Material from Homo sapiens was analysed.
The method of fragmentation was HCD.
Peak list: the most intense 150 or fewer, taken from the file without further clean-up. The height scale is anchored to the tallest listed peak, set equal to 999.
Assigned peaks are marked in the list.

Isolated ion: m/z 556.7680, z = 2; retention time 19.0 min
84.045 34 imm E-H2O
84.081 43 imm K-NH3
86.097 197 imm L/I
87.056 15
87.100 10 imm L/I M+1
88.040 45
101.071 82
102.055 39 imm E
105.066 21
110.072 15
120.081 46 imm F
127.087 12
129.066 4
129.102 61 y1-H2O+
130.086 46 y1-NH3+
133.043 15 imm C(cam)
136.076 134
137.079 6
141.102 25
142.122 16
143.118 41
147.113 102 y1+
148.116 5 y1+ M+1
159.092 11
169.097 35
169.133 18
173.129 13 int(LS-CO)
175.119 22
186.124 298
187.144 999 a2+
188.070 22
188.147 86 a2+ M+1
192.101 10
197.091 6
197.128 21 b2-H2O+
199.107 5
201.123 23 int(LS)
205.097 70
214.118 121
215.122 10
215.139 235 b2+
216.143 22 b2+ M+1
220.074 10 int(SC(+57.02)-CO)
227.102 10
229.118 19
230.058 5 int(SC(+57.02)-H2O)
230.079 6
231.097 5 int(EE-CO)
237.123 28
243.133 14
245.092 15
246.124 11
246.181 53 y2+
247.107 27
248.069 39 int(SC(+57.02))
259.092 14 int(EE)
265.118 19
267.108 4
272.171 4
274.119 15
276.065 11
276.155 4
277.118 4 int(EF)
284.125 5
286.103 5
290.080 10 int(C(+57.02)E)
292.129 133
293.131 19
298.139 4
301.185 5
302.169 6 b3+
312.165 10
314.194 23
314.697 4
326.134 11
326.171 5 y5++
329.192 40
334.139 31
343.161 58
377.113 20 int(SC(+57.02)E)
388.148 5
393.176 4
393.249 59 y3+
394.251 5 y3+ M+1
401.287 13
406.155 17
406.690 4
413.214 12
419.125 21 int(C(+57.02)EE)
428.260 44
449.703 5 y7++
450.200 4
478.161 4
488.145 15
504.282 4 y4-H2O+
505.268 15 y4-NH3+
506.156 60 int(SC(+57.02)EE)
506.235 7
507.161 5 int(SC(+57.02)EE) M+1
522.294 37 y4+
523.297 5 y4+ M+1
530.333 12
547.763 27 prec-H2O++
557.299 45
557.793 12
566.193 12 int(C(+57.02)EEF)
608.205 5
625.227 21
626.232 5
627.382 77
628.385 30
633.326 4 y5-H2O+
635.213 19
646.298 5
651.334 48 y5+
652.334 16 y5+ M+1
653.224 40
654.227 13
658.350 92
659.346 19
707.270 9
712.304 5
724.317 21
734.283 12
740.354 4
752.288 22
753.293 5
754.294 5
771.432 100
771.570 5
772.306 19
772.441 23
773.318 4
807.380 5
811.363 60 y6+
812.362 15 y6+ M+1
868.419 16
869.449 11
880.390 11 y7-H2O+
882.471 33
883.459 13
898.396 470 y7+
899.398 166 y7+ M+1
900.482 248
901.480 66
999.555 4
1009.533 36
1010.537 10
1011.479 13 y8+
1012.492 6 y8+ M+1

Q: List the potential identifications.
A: TLSC(+57.02)EEFVK (prob. 0.99)

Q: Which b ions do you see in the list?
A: b2 and b3.

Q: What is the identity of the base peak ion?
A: The ion at m/z 187.144 is a2+, corresponding to the first 2 residues (TL), charge 1+, minus CO.

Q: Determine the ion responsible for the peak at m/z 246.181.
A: The identity of the m/z 246.181 peak is y2+: the last 2 residues (VK), charge 1+.

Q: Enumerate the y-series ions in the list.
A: y1, y2, y3, y4, y5, y6, y7 and y8.